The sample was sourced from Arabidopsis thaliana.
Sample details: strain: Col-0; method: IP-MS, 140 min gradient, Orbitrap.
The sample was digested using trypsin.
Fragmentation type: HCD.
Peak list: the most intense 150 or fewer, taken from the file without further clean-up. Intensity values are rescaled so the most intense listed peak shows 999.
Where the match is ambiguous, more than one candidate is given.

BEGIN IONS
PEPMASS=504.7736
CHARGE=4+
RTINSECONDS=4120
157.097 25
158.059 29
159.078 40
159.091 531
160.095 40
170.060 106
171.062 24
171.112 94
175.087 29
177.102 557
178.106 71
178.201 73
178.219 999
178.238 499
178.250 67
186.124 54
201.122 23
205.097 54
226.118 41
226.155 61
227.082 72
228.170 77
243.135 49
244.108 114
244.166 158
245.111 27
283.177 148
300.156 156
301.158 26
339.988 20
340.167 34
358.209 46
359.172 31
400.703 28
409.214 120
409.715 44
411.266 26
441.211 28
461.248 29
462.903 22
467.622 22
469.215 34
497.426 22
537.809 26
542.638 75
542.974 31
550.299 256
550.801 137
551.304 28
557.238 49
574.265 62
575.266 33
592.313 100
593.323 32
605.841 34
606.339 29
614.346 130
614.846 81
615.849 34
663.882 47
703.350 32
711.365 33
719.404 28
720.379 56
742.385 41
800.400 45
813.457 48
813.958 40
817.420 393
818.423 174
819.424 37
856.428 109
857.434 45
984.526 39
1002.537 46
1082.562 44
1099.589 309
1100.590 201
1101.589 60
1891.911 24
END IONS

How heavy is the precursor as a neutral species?
Result 2015.065 Da; calc: (m/z − 1.00728) × 4.

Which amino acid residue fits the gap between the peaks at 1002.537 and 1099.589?
The step is 97.052; proline (P) has residue mass 97.053 and matches it.

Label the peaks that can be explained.
244.17 → y2 +PK
358.21 → y3 +N
592.31 → y5 +AY
817.42 → y7 +PQ
409.21 → y7²⁺
1002.54 → y9 +GK
1099.59 → y10 +P
550.30 → y10²⁺
614.35 → y11²⁺ +K
663.88 → y12²⁺ +V
813.46 → y15²⁺ +GLE
542.64 → y15³⁺
205.10 → b2 +GF
226.16 → y2-H2O
800.40 → y7-NH3
400.70 → y7-NH3²⁺
1082.56 → y10-NH3
719.40 → y13-H2O²⁺
177.10 → a2
171.11 → int(GL)
186.12 → int(GK)
226.12 → int(PQ)
228.17 → int(VK)
243.14 → int(LE)
244.11 → int(WG)
283.18 → int(KPG)
300.16 → int(GLE)
574.27 → int(PQAYN)
159.09 → imm W
160.10 → imm W iso1
178.11 → a2 iso1
245.11 → int(WG) iso1
301.16 → int(GLE) iso1
409.72 → y7²⁺ iso1
542.97 → y15³⁺ iso1
550.80 → y10²⁺ iso1
551.30 → y10²⁺ iso2
575.27 → int(PQAYN) iso1
614.85 → y11²⁺ iso1
813.96 → y15²⁺ iso1
818.42 → y7 iso1
819.42 → y7 iso2
1100.59 → y10 iso1
1101.59 → y10 iso2

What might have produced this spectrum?
GFWGLEVKPGKPQAYNPK
Posterior probability: 99%

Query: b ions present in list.
b2.